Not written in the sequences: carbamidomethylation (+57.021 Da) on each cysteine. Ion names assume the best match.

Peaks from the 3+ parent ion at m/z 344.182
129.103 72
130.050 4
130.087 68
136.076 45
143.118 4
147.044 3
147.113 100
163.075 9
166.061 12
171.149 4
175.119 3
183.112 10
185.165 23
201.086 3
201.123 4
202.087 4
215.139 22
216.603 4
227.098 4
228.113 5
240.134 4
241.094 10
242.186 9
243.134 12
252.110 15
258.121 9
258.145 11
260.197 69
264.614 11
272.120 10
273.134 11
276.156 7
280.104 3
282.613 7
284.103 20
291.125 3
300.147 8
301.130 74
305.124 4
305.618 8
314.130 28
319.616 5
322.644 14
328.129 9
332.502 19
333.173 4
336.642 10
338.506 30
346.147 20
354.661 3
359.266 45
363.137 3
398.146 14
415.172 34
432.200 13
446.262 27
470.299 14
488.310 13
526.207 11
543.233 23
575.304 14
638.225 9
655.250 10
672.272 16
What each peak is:
129.103  y1-H2O
130.087  y1-NH3
136.076  Imm-Y
147.113  y1
242.186  y2-H2O
252.110  internal HN
260.197  y2
272.120  b4(2+)
273.134  a2
301.130  b2
328.129  b5-NH3(2+)
336.642  b5(2+)
338.506  precursor-NH3(3+)
359.266  y3
398.146  b3-NH3
415.172  b3
470.299  y4-H2O
488.310  y4
526.207  b4-NH3
543.233  b4
655.250  b5-NH3
672.272  b5
Call: YHNQEVIK
Assignment confidence: secure, 99%
Formula: C46H71N13O14 | Explained intensity: 64% | Bonds covered: 6 of 7 | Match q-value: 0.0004 | Observed mass: 1029.524 Da

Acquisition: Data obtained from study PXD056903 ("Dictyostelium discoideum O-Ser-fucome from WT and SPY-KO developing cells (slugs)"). The sample derives from Dictyostelium discoideum. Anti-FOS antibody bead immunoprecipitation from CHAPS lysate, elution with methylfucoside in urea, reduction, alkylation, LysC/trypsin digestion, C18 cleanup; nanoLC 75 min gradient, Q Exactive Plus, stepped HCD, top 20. Cleaved with trypsin. MS instrument: Q Exactive Plus | fragmentation: HCD.